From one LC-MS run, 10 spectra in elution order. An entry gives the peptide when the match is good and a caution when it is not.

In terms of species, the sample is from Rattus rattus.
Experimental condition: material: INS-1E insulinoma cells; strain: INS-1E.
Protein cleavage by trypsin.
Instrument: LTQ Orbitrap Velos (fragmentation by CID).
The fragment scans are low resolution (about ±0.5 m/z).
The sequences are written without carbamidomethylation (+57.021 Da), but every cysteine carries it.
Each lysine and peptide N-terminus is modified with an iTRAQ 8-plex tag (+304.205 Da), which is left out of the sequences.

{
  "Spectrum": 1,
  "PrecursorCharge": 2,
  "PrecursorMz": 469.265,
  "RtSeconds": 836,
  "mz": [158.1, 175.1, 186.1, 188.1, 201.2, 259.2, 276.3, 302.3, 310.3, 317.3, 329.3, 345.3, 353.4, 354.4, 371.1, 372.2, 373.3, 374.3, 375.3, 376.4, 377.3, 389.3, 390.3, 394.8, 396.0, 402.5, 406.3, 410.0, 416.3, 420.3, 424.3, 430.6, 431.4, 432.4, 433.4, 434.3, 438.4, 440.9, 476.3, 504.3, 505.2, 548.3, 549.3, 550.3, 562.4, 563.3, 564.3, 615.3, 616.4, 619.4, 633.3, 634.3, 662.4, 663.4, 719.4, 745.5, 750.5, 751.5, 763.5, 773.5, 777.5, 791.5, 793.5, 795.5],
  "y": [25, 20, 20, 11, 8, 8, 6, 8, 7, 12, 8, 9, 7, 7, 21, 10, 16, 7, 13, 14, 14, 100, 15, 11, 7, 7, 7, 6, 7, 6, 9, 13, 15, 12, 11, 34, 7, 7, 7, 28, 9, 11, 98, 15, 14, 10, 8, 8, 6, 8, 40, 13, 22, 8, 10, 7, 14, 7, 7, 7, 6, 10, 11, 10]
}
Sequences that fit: none found

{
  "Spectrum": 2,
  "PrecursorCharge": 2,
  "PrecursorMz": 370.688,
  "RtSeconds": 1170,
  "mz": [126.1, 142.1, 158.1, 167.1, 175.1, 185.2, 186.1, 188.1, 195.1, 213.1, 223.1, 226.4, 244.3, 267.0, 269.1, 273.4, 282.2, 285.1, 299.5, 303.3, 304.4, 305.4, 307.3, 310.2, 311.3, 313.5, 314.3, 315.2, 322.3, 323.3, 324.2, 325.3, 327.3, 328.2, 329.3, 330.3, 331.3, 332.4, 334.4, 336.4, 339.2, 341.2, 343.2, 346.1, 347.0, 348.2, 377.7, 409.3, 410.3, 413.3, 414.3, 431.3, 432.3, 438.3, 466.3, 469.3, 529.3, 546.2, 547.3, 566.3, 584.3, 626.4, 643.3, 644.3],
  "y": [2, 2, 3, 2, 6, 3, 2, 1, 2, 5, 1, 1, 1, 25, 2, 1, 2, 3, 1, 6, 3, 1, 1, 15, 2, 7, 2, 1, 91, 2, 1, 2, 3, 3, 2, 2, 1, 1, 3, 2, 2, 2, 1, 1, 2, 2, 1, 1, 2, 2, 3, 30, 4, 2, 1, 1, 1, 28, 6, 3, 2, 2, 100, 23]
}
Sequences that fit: unidentified

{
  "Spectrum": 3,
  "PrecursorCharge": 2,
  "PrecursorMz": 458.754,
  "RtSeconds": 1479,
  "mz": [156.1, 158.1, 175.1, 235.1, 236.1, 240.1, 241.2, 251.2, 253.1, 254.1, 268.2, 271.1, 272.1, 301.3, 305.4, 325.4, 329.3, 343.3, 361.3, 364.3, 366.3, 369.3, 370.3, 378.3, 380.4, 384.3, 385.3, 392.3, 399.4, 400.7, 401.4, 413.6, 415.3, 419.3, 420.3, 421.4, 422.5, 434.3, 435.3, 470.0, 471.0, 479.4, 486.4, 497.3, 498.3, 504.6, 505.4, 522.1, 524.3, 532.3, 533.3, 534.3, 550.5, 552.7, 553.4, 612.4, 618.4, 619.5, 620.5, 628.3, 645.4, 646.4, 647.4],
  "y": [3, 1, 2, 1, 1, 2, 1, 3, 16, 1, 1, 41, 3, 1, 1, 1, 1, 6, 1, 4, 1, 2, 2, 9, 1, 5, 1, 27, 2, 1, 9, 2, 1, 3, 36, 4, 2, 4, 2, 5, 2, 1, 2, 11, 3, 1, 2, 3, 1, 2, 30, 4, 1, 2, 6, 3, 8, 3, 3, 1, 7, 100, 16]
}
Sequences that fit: unassigned

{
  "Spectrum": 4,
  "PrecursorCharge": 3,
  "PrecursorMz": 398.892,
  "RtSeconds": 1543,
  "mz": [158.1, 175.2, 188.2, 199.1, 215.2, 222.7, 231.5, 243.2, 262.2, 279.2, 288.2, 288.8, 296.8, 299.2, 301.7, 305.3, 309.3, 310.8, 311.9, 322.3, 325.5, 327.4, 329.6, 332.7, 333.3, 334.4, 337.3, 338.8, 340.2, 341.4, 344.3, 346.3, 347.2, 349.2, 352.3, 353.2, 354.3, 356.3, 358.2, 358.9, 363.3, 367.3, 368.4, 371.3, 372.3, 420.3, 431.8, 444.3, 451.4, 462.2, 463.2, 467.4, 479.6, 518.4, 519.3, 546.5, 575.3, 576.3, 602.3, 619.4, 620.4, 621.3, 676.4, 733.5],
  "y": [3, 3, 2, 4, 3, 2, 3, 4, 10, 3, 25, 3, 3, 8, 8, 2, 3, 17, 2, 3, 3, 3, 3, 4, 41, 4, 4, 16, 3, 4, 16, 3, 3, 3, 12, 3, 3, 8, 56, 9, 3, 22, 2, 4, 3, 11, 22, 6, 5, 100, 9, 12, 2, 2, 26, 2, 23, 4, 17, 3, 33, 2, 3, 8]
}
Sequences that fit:
* DVTLEASR: 0.99
Formula: C43[13C]7H87N14[15N]O18
Explained peaks: 462.2 -> y4; 358.2 -> b4-H2O++; 333.3 -> y3; 620.4 -> b3; 519.3 -> b2; 288.2 -> y5++; 575.3 -> y5; 367.3 -> b4++; 431.8 -> b5++; 310.8 -> b3++; 602.3 -> b3-H2O; 338.8 -> y6++; 467.4 -> b6++; 420.3 -> b1; 262.2 -> y2; 463.2 -> y4 isotope; 733.5 -> b4; 576.3 -> y5 isotope; 175.2 -> y1; 676.4 -> y6; 621.3 -> b3 isotope

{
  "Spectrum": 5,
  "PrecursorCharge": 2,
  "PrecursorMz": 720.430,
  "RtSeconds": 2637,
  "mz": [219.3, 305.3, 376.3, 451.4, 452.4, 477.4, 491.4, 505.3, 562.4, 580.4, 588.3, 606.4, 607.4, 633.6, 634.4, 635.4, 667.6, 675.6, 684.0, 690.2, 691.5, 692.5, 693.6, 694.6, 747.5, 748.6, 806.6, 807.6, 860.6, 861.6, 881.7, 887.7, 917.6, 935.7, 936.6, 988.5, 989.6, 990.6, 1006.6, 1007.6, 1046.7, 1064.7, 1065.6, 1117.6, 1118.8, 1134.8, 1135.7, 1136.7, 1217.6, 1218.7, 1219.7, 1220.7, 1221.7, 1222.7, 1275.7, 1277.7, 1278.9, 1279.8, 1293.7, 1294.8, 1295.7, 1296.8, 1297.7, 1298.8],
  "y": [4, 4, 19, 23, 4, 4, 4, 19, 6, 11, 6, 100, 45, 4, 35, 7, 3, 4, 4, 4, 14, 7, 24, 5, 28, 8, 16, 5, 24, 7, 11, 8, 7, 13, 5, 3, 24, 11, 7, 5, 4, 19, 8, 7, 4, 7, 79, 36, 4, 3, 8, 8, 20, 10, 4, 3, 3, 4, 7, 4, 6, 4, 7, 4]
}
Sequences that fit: no peptide assigned

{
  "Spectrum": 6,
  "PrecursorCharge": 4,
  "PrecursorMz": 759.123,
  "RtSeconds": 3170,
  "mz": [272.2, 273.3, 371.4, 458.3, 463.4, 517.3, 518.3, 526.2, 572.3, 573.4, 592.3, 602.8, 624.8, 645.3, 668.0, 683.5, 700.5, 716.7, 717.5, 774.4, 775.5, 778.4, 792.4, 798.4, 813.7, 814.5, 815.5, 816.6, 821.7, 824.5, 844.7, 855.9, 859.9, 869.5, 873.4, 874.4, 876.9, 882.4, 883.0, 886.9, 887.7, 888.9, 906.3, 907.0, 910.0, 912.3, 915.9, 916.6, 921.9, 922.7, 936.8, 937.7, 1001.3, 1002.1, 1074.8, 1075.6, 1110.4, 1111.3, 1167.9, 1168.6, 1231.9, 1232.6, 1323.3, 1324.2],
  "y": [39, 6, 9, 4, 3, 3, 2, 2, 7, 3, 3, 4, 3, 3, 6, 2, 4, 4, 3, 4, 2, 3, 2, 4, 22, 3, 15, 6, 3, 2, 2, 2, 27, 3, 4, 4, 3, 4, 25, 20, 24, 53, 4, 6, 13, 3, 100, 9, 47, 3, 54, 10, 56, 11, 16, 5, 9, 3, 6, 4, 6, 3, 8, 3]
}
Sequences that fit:
* M[+15.9949]AGDETQPTRFAFVEFADQNSVPR: 0.90
Formula: C125[13C]7H201N36[15N]O43S | Protein: Splicing regulatory glutamine/lysine-rich protein 1 (Srek1, Q9JKL7)
Explained peaks: 1001.3 -> b15++; 936.8 -> b14++; 272.2 -> y2; 883.0 -> y15-H2O++; 813.7 -> b12++; 886.9 -> b13++ or y8; 1074.8 -> b16++; 815.5 -> y7; 1110.4 -> b17++; 371.4 -> y3; 1323.3 -> b21-H2O++; 572.3 -> y5; 1167.9 -> b18++; 816.6 -> y7 isotope; 1231.9 -> b19++; 458.3 -> y4; 700.5 -> y6; 798.4 -> y7-NH3; 869.5 -> y8-NH3; 573.4 -> y5 isotope; 683.5 -> y6-NH3; 824.5 -> b5

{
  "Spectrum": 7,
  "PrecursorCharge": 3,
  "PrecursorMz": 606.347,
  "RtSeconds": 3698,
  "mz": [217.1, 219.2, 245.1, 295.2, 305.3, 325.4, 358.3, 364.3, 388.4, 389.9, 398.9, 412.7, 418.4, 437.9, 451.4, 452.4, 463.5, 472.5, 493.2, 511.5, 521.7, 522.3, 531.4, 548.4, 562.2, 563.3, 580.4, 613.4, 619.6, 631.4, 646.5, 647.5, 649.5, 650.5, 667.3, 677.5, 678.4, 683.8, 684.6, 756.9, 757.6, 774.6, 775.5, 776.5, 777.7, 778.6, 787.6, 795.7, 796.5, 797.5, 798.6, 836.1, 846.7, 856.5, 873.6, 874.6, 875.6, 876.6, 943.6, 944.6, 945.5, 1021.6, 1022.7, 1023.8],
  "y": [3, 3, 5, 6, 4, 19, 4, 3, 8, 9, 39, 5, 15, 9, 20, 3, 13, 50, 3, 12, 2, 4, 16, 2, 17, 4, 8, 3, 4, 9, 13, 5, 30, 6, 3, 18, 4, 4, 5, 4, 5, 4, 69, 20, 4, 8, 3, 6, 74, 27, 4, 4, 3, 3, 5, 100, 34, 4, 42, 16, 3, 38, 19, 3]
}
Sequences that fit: not identified

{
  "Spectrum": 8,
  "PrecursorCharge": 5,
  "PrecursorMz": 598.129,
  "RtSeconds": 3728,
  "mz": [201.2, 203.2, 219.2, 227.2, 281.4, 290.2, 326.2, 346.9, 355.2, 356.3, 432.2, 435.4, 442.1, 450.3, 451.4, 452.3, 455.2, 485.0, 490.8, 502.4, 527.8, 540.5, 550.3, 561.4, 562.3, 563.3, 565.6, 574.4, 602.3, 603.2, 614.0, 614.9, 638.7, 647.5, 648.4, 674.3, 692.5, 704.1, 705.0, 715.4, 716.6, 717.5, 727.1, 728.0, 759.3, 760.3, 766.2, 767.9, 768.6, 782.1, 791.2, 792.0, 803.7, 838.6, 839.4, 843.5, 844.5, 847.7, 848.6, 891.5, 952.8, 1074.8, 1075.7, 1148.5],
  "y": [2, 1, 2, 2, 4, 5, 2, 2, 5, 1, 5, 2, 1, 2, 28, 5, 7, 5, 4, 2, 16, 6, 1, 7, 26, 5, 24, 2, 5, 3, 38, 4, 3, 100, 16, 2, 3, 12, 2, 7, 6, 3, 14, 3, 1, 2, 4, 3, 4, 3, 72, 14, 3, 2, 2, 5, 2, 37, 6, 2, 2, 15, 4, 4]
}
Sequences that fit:
* INDRFEFPEQLPLDEFLQK: 0.99
Formula: C124[13C]14H212N32[15N]2O39 | Protein: Ubiquitin carboxyl-terminal hydrolase 7 (Usp7, Q4VSI4)
Explained peaks: 647.5 -> b3 or y8++; 791.2 -> b10++; 614.0 -> b7++; 847.7 -> b11++; 451.4 -> y1; 562.3 -> y2-NH3; 1074.8 -> b15++; 727.1 -> b9++; 704.1 -> y9++; 561.4 -> y2-H2O; 540.5 -> b6++; 485.0 -> y5++; 563.3 -> y2-NH3 isotope; 290.2 -> y2++; 452.3 -> y1 isotope; 767.9 -> y10++; 692.5 -> y3; 346.9 -> y3++

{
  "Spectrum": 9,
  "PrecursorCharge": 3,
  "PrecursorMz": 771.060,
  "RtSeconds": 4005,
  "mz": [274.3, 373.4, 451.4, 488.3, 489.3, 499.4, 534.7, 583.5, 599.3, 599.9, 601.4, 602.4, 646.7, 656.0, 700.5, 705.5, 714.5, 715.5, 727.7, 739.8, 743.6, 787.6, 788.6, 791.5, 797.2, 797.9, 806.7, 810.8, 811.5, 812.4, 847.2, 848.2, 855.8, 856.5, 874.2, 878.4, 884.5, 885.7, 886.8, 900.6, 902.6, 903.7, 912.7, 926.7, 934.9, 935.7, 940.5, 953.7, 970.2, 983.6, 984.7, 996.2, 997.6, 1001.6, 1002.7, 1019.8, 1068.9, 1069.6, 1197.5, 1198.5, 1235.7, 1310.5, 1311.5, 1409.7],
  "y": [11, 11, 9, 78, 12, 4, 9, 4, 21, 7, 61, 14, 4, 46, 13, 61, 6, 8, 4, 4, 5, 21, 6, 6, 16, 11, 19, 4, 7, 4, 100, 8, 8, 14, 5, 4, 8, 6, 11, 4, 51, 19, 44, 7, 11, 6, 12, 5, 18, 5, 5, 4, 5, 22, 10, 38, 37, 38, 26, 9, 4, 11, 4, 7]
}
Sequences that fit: no reliable match

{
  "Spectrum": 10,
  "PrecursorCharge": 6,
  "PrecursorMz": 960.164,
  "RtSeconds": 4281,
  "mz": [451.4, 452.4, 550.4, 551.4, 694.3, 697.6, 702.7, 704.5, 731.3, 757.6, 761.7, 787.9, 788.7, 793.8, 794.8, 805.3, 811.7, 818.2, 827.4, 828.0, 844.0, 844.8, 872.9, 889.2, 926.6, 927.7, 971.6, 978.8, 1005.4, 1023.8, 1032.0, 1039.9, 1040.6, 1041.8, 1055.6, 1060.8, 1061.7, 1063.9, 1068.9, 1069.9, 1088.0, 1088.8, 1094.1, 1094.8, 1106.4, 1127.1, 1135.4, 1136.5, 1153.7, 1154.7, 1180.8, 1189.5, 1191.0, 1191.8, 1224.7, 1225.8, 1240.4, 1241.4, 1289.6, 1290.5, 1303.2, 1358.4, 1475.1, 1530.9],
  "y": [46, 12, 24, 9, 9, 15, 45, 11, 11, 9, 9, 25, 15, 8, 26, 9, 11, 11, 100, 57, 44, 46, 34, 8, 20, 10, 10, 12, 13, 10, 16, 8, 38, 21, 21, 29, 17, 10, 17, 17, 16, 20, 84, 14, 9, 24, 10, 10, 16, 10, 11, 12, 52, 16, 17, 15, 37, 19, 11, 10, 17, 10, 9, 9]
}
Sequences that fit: none found